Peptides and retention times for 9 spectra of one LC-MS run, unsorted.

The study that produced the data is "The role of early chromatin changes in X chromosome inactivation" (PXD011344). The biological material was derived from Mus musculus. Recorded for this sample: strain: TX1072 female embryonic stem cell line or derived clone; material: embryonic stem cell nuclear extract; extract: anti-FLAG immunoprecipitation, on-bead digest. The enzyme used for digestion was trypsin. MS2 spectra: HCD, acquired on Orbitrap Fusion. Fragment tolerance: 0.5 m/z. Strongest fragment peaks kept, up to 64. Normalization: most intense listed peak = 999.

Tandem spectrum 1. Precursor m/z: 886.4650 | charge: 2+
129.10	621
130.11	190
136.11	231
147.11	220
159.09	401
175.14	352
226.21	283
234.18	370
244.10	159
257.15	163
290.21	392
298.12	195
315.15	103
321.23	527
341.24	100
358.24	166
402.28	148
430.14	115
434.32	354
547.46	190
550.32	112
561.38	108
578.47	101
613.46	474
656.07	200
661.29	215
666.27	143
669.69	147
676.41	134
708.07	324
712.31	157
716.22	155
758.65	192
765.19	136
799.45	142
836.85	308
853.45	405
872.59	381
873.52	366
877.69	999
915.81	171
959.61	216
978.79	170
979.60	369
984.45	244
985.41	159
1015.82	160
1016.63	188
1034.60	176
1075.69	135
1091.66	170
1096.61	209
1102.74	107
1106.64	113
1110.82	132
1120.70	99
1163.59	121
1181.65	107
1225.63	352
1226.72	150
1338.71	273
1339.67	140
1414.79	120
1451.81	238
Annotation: 129.10 (b2) | 147.11 (y1) | 234.18 (y2) | 257.15 (b3) | 321.23 (y3) | 341.24 (b4-NH3) | 358.24 (b4) | 434.32 (y4) | 547.46 (y5) | 613.46 (b11 2+) | 676.41 (y6) | 708.07 (y12 2+) | 712.31 (b7) | 758.65 (y13 2+) | 877.69 (precursor-H2O 2+) | 1096.61 (b10) | 1225.63 (b11) | 1226.72 (b11 M+1) | 1338.71 (b12) | 1339.67 (b12 M+1) | 1414.79 (y12) | 1451.81 (b13)
ID: AGQTPQERVEEILSSK 99%
Recorded at 46.7 min

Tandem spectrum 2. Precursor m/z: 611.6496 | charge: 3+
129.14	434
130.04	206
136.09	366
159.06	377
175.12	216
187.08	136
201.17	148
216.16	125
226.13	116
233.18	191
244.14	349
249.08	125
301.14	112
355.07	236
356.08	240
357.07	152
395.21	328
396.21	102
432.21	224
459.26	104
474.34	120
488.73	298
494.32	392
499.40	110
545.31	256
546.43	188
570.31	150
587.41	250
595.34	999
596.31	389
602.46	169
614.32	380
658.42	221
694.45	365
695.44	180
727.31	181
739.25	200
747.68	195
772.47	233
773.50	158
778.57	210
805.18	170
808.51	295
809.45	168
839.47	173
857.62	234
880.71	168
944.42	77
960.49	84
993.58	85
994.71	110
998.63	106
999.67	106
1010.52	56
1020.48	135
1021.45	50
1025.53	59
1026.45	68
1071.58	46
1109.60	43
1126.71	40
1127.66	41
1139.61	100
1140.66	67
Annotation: 136.09 (Imm-Y) | 159.06 (Imm-W) | 175.12 (y1) | 233.18 (a2) | 395.21 (y3) | 396.21 (y3 M+1) | 494.32 (y4) | 570.31 (b9 2+ or y9-H2O 2+) | 595.34 (y5) | 596.31 (y5 M+1) | 658.42 (b6-H2O or y11 2+) | 694.45 (y6) | 695.44 (y6 M+1) | 808.51 (y7) | 809.45 (y7 M+1) | 839.47 (b7) | 1025.53 (b8) | 1139.61 (b9) | 1140.66 (b9 M+1)
ID: IFKETGYWNVTVYGR 99%
Recorded at 53.5 min

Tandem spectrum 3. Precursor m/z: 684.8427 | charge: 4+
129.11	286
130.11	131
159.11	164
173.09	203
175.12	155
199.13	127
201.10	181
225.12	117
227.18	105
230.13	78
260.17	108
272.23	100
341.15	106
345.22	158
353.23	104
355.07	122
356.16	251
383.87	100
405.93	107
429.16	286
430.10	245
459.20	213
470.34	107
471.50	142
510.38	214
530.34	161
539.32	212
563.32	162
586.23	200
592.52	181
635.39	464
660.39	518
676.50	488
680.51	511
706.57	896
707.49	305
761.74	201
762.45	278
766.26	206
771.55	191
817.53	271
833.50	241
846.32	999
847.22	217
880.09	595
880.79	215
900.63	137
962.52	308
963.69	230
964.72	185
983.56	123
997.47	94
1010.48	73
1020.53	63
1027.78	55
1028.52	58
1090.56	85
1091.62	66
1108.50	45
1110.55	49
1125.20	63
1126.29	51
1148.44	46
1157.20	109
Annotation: 159.11 (Imm-W) | 173.09 (a2) | 175.12 (y1) | 201.10 (b2) | 260.17 (a3) | 405.93 (b7 2+) | 470.34 (b8 2+) | 471.50 (y12 3+) | 530.34 (y4) | 592.52 (b15 3+) | 635.39 (b16 3+) | 680.51 (precursor-H2O 4+) | 706.57 (y12 2+) | 762.45 (y6) | 833.50 (y7) | 846.32 (y21 3+) | 880.09 (y22 3+) | 962.52 (y8) | 963.69 (y8 M+1) | 1010.48 (b9) | 1028.52 (y17 2+) | 1090.56 (y9) | 1091.62 (y9 M+1)
ID: VTSHQEKEAWEPSHKEATMELLR 99%
Recorded at 21.6 min

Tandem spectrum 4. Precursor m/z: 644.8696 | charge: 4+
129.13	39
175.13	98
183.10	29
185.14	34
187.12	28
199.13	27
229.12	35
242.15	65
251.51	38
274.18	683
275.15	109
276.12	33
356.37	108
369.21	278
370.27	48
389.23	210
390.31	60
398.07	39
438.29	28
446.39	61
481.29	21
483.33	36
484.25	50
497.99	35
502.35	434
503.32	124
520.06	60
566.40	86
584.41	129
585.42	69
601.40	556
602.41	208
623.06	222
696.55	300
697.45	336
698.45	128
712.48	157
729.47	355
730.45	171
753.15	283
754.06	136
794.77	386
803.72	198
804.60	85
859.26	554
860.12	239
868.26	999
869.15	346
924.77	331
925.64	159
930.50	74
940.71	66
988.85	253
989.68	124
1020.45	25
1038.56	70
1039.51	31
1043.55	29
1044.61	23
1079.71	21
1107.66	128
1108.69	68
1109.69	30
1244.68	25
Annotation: 175.13 (y1) | 242.15 (b4 2+) | 274.18 (y2) | 356.37 (a3) | 389.23 (y3) | 390.31 (y3 M+1) | 483.33 (b4) | 484.25 (y4-H2O) | 497.99 (b9 2+) | 502.35 (y4) | 503.32 (y4 M+1) | 566.40 (b5-H2O) | 584.41 (b5) | 601.40 (y5) | 602.41 (y5 M+1) | 623.06 (b11 2+) | 696.55 (b12 2+) | 697.45 (b6) | 698.45 (b6 M+1) | 712.48 (y6-NH3) | 729.47 (y6) | 730.45 (y6 M+1) | 753.15 (b13 2+) | 794.77 (b14-H2O 2+) | 803.72 (b14 2+) | 859.26 (b15-H2O 2+) | 868.26 (b15 2+) | 924.77 (b16 2+) | 940.71 (y16 2+) | 988.85 (b17 2+) | 1079.71 (a10) | 1107.66 (b10) | 1108.69 (b10 M+1) | 1244.68 (b11)
ID: NRLVTLPEAIHFLTEIQVLDVR 99%
Recorded at 105.1 min

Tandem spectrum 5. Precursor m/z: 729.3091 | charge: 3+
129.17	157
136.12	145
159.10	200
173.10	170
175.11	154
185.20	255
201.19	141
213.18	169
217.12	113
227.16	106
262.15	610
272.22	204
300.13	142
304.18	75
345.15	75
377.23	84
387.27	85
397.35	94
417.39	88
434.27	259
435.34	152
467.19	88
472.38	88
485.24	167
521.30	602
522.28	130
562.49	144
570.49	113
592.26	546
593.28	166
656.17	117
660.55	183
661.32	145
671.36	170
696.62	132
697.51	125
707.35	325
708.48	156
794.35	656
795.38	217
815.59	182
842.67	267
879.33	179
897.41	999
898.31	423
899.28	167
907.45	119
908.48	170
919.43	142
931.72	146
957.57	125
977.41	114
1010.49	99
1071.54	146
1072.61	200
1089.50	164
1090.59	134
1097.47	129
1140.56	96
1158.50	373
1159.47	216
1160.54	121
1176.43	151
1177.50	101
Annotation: 159.10 (Imm-W) | 175.11 (y1) | 262.15 (y2) | 345.15 (y7-H2O 2+) | 377.23 (y3) | 434.27 (y4) | 485.24 (b5) | 521.30 (y5) | 522.28 (y5 M+1) | 592.26 (y6) | 593.28 (y6 M+1) | 671.36 (b6) | 707.35 (y7) | 708.48 (y7 M+1) | 794.35 (y8) | 795.38 (y8 M+1) | 879.33 (y9-H2O) | 897.41 (y9) | 898.31 (y9 M+1) | 1010.49 (y10) | 1071.54 (b10-H2O) | 1089.50 (b10) | 1090.59 (b10 M+1) | 1097.47 (y11) | 1158.50 (b11-H2O) | 1159.47 (b11-H2O M+1)
ID: GPGSWWTSTESLCSDASGDSR 99%
Recorded at 73.5 min

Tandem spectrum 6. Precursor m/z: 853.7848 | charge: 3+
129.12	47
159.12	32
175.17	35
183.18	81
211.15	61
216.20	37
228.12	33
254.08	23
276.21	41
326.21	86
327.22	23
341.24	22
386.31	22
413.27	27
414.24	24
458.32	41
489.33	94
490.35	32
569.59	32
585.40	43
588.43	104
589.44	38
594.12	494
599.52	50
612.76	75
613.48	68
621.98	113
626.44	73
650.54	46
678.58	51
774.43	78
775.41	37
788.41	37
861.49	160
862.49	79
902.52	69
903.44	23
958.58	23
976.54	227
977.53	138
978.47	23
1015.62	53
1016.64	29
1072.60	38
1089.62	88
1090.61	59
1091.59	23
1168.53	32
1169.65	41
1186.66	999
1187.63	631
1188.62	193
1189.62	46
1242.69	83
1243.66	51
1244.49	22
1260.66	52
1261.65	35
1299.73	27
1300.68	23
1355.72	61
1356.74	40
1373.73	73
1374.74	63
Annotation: 159.12 (Imm-W) | 175.17 (y1) | 216.20 (b2) | 276.21 (y2) | 458.32 (b4) | 489.33 (y4) | 490.35 (y4 M+1) | 588.43 (y5) | 589.44 (y5 M+1) | 594.12 (y10 2+) | 621.98 (b13-H2O 2+) | 650.54 (y11 2+) | 774.43 (y6) | 775.41 (y6 M+1) | 788.41 (b8) | 861.49 (y7) | 862.49 (y7 M+1) | 902.52 (b9) | 903.44 (b9 M+1) | 958.58 (y8-H2O) | 976.54 (y8) | 977.53 (y8 M+1) | 1015.62 (b10) | 1016.64 (b10 M+1) | 1089.62 (y9) | 1090.61 (y9 M+1) | 1169.65 (y10-NH3) | 1186.66 (y10) | 1187.63 (y10 M+1) | 1242.69 (b13-H2O) | 1260.66 (b13) | 1261.65 (b13 M+1) | 1299.73 (y11) | 1300.68 (y11 M+1) | 1355.72 (b14-H2O) | 1373.73 (b14) | 1374.74 (b14 M+1)
ID: SKELGSSVNLGTSLPLDSWVNVTR 99%
Recorded at 81.5 min

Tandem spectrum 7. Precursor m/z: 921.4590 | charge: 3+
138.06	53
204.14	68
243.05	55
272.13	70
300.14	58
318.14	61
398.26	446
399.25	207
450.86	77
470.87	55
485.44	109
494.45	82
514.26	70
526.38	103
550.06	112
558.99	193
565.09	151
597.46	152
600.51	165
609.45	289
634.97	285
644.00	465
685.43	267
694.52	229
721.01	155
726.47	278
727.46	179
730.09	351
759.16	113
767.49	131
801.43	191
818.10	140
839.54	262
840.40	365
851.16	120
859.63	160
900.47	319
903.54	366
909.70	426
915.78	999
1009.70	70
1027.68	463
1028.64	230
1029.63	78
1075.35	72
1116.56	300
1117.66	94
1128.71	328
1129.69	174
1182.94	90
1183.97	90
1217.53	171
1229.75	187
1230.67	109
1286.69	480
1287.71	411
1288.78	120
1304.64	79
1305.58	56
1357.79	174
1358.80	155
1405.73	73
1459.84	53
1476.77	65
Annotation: 243.05 (b2) | 398.26 (y4) | 450.86 (b8 2+) | 470.87 (y9 2+) | 494.45 (b9 2+) | 514.26 (y10 2+) | 526.38 (y5) | 550.06 (y17 3+ or b10-H2O 2+) | 558.99 (b10 2+) | 565.09 (y11 2+) | 597.46 (y6) | 609.45 (b11 2+) | 634.97 (y13-H2O 2+) | 644.00 (y13 2+) | 694.52 (b13-H2O 2+) | 721.01 (y15-H2O 2+) | 726.47 (y7) | 730.09 (y15 2+) | 767.49 (b15 2+) | 801.43 (b7) | 818.10 (b16 2+) | 839.54 (y8) | 859.63 (b17-H2O 2+) | 900.47 (b8) | 915.78 (precursor-H2O 3+) | 1009.70 (y10-H2O) | 1027.68 (y10) | 1028.64 (y10 M+1) | 1116.56 (b10) | 1117.66 (b10 M+1) | 1128.71 (y11) | 1129.69 (y11 M+1) | 1182.94 (y24 2+ or b23 2+) | 1217.53 (b11) | 1229.75 (y12) | 1230.67 (y12 M+1) | 1286.69 (y13) | 1287.71 (y13 M+1) | 1304.64 (b12) | 1305.58 (b12 M+1) | 1357.79 (y14) | 1358.80 (y14 M+1) | 1405.73 (b13) | 1476.77 (b14)
ID: NQRPSSMVSETSTAGTTSTLEAKPGPK 99%
Recorded at 20.0 min

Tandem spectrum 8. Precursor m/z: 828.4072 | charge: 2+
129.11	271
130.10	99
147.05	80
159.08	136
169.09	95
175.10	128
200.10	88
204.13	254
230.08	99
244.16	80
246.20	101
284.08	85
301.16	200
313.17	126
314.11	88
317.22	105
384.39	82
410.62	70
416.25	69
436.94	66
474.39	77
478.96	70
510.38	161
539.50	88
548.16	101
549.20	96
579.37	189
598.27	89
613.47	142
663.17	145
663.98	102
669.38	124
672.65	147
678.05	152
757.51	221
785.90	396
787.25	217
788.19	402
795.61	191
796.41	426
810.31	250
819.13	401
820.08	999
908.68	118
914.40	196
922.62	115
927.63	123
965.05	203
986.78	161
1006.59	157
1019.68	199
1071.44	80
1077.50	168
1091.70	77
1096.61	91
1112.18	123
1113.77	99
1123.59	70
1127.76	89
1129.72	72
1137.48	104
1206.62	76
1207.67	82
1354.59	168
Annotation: 129.11 (y1-H2O) | 147.05 (y1) | 200.10 (b2) | 204.13 (y2) | 313.17 (b3) | 317.22 (y3) | 539.50 (y10 2+) | 579.37 (b5) | 672.65 (y12 2+) | 819.13 (precursor-H2O 2+) | 1006.59 (y9) | 1077.50 (y10) | 1123.59 (b10-NH3) | 1206.62 (y11)
ID: QALHEAVEM(ox)DQAIGK 99%
Recorded at 17.4 min

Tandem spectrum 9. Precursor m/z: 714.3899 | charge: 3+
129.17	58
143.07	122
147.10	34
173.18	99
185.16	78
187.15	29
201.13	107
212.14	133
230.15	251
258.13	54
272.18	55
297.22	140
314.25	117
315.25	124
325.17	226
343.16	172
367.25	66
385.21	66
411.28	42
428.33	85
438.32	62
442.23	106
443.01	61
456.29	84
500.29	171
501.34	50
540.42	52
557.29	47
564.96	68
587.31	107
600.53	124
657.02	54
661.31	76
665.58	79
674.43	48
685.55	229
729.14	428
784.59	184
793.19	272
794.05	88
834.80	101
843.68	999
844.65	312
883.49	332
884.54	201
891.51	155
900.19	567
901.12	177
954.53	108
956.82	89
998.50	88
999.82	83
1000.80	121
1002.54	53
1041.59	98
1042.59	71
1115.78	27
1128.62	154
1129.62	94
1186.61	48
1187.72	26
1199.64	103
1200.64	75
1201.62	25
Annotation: 143.07 (b2) | 147.10 (y1) | 212.14 (b3-H2O) | 230.15 (b3) | 258.13 (y2-NH3) | 315.25 (a4) | 325.17 (b4-H2O) | 343.16 (b4) | 385.21 (y4-H2O) | 428.33 (a5) | 442.23 (y9 2+) | 456.29 (b5) | 500.29 (y5) | 501.34 (y5 M+1) | 557.29 (b6) | 564.96 (y12 2+) | 587.31 (y6) | 600.53 (y13 2+ or y19 3+) | 657.02 (y14 2+) | 685.55 (y15 2+) | 729.14 (y16 2+) | 793.19 (y17 2+) | 843.68 (y18 2+) | 883.49 (y9) | 884.54 (y9 M+1) | 900.19 (y19 2+) | 954.53 (y10) | 956.82 (y20 2+) | 998.50 (b22 2+) | 1041.59 (y11) | 1042.59 (y11 M+1) | 1128.62 (y12) | 1129.62 (y12 M+1) | 1199.64 (y13) | 1200.64 (y13 M+1)
ID: AASLLTQSGLASSAPAKSPGAQK 99%
Recorded at 31.3 min